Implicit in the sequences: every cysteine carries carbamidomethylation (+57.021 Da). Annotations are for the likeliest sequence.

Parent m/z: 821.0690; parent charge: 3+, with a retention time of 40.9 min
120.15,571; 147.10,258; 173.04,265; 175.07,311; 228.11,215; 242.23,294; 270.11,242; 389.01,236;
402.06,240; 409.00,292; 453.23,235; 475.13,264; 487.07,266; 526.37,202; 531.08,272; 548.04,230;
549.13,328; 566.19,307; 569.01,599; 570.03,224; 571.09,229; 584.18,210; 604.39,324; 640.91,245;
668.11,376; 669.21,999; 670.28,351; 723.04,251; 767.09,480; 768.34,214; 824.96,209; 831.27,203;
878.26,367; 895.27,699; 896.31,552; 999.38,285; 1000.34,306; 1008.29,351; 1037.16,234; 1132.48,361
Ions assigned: 895.27 [y7]; 569.01 [y4]; 767.09 [y6]; 668.11 [y5]; 878.26 [y7-NH3]; 1008.29 [y8]; 549.13 [b5]; 409.00 [y3]; 531.08 [b5-H2O]; 147.10 [y1]; 402.06 [b4]; 570.03 [y4 isotope]
Peptide: SSINFGGIQFLTGMIQVVCM[Oxidation]DK
Conf.: 99%
Elemental formula: C107H173N27O33S3
Cleavages seen: 9 of 21
Residues the ladder does not order: S1-N4, G6-M14, M20-D21

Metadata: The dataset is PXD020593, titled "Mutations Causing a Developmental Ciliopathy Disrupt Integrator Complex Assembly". The study's record names Drosophila melanogaster and Homo sapiens. Conditions of this sample: strain: S2. The proteins underwent trypsin digestion. Instrument used: Orbitrap Fusion. The fragment scans are low resolution (about ±0.5 m/z).